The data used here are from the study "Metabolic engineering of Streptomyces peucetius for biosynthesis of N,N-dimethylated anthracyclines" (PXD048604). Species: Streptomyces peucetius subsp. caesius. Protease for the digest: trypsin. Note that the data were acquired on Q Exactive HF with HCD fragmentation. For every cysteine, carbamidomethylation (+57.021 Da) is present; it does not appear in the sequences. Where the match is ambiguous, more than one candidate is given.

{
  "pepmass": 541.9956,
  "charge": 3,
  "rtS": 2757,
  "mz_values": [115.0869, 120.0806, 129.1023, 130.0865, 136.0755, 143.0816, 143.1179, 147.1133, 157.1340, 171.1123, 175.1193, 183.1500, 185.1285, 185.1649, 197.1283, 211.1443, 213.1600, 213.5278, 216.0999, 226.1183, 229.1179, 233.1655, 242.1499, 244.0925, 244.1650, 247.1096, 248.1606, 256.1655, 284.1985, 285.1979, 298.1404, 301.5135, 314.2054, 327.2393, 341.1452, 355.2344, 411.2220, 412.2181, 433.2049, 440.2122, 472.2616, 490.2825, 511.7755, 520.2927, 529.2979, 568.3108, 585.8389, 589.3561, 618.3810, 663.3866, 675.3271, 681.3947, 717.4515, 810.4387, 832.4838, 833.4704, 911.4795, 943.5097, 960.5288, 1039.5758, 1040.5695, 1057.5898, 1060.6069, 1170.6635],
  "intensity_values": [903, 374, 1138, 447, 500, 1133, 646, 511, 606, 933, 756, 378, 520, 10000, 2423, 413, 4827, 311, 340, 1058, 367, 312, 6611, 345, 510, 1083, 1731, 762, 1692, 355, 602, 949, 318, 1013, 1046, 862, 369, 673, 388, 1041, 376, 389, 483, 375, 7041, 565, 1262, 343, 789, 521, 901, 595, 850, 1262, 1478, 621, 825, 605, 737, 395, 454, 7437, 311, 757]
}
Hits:
  VLAAVLPQDVKLETK (99%)
Modified residues: none; Elemental formula: C74H130N18O22; Calculated mass: 1622.9607 Da; Mass error: +2.6 ppm; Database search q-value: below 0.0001; Observed mass: 1622.965 Da; Order not fixed by the main ion series: V1-L2, L12-E13
Ions assigned:
* 185.1649 = a2
* 1057.5898 = y9
* 529.2979 = y9(2+)
* 242.1499 = AAV internal
* 213.1600 = b2
* 248.1606 = y2
* 284.1985 = b3
* 832.4838 = y7
* 585.8389 = y10(2+)
* 129.1023 = y1-H2O
* 143.0816 = AA internal
* 226.1183 = PQ internal
* 341.1452 = PQD internal
* 440.2122 = PQDV internal
* 327.2393 = a4
* 171.1123 = AV internal
* 115.0869 = AA-CO internal
* 355.2344 = b4
* 717.4515 = y6
* 618.3810 = y5
* 256.1655 = LAA internal
* 1170.6635 = y10
* 960.5288 = y8
* 143.1179 = AV-CO internal
* 157.1340 = LA-CO internal
* 943.5097 = y8-NH3
* 681.3947 = PQDVKL internal
* 568.3108 = PQDVK internal
* 185.1285 = LA internal
* 147.1133 = y1
* 1040.5695 = y9-NH3
* 130.0865 = y1-NH3
* 211.1443 = LP internal
* 1039.5758 = y9-H2O
* 490.2825 = y4
* 183.1500 = LP-CO internal
* 472.2616 = y8-NH3(2+)
* 520.2927 = y9-H2O(2+)
* 244.0925 = QD internal
* 216.0999 = QD-CO internal